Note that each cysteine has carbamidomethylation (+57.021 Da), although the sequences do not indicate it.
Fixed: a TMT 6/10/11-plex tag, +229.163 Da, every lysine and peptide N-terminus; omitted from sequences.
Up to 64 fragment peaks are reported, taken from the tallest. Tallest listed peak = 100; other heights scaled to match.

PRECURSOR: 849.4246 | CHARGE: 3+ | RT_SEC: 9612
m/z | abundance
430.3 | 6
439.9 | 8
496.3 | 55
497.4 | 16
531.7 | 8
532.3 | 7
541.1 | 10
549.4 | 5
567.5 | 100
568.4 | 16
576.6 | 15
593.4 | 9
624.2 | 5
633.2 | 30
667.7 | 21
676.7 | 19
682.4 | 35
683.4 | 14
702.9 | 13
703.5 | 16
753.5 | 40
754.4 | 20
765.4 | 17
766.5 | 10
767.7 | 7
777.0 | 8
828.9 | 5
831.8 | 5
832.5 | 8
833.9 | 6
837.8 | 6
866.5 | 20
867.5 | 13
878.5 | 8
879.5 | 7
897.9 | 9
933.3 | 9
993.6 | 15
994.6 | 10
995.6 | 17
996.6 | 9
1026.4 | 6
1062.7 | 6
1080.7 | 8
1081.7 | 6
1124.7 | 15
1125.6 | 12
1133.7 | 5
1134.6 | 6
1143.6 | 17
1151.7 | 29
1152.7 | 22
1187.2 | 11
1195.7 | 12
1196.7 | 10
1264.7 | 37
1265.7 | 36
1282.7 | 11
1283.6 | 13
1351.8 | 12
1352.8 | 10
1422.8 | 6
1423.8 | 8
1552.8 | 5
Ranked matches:
#1 SLYGDLDSALSAEELADAPHSR (99%)
Modifications: only the fixed ones
Chemical formula: C106[13C]4H173N28[15N]O40
Calculated monoisotopic mass: 2545.2499 Da
Mass error: +0.8 ppm
Intensity explained: 75%
Protein: Microtubule cross-linking factor 2 (MTCL2, O94964)
Protein positions: 421-442
Protein's organism: Homo sapiens
Neutral mass: 2545.252 Da
Order taken from the database: S1-L2, G4-D5, P19-R22
Fragment ions:
567.5	y_5
496.3	y_4
753.5	y_7
1264.7	b_10
1265.7	b_10 13C
682.4	y_6
1151.7	b_9
1152.7	b_9 13C
866.5	y_8
754.4	y_7 13C
676.7	b_11^2
995.6	y_9
765.4	b_5
497.4	y_4 13C
568.4	y_5 13C
1124.7	y_10
993.6	b_7
683.4	y_6 13C
867.5	y_8 13C
1195.7	y_11
1351.8	b_11
1125.6	y_10 13C
1282.7	y_12
994.6	b_7 13C
1352.8	b_11 13C
1196.7	y_11 13C
766.5	b_5 13C
897.9	b_15^2
593.4	b_3
933.3	b_16^2
996.6	y_9 13C
439.9	b_6^2
1080.7	b_8
878.5	b_6
1422.8	b_12
1081.7	b_8 13C
1062.7	b_8-H2O
430.3	b_2
1133.7	b_9-H2O
549.4	y_5-H2O

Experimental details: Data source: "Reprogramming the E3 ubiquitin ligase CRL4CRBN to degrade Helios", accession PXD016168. Species of origin: Homo sapiens. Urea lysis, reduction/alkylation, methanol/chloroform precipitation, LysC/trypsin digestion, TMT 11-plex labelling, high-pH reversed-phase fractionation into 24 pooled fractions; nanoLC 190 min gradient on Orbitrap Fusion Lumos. The peptides result from digestion with trypsin. Tandem mass spectra were obtained on Orbitrap Fusion Lumos by means of CID fragmentation. Fragment tolerance: 0.5 m/z.